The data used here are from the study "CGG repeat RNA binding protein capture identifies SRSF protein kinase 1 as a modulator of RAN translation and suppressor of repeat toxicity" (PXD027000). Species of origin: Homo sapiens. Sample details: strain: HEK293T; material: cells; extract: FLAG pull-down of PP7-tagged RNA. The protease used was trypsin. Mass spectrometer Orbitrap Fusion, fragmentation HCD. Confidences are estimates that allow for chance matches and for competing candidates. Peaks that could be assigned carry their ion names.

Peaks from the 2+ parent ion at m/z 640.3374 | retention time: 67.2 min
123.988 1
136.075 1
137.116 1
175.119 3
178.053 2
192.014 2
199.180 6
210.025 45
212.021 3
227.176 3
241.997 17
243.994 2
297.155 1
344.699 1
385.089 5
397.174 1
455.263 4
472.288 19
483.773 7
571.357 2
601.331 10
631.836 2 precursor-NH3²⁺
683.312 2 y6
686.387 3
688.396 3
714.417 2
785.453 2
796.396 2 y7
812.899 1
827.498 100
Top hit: QELILSNSEDK(+4)
Estimated probability: 0.60
Observed mass: 1278.660 Da